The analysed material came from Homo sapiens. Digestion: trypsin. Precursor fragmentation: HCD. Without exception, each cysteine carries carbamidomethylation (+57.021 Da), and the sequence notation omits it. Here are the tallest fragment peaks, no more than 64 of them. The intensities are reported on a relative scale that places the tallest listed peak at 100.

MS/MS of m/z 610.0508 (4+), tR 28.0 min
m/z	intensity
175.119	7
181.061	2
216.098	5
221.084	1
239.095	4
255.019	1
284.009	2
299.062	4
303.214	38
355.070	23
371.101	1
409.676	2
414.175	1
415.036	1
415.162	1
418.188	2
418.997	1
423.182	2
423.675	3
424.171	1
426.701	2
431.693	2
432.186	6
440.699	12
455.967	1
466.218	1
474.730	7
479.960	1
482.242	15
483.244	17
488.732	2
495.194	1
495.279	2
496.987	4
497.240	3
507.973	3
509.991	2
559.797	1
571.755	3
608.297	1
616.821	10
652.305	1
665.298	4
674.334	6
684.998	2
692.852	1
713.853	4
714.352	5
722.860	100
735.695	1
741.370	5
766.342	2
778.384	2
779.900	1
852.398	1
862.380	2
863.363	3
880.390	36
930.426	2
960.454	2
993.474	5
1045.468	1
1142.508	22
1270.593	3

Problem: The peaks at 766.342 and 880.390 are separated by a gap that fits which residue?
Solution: The gap is 114.048, which matches asparagine (N), residue mass 114.043.

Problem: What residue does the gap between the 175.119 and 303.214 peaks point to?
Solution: The spacing of 128.095 matches lysine (K), whose residue mass is 128.095.

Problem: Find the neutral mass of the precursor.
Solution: 2436.174 Da; that is (m/z − 1.00728) times 4.

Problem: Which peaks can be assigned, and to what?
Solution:
ion	m/z
y1	175.119
b2	216.098
y2	303.214
b8-H2O++	431.693
b8-NH3++	432.186
b8++	440.699
y12+++	482.242
b9-NH3++	488.732
internal HENN	495.194
y8++	495.279
b9++	497.240
y9++	559.797
y10++	616.821
b6	652.305
y11++	674.334
y12-H2O++	713.853
y12-NH3++	714.352
y12++	722.860
y19+++	741.370
b7	766.342
a8	852.398
b8-H2O	862.380
b8-NH3	863.363
b8	880.390
b9	993.474

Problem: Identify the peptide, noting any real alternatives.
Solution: SQGLHENNIPDNETGRKEDKR
Conf.: 0.99
Runners-up: nothing close

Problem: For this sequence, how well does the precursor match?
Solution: By calculation the m/z is 610.0508, which means an error of 0.0 ppm.

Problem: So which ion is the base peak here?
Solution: Assignment for m/z 722.860: y12++, i.e. the last 12 residues (PDNETGRKEDKR), charge 2+.

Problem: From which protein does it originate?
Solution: Vasculin (GPBP1, Q86WP2), residues 107 to 127.

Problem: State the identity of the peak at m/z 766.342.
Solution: m/z 766.342 is assigned as b7, that is, the first 7 residues (SQGLHEN), charge 1+.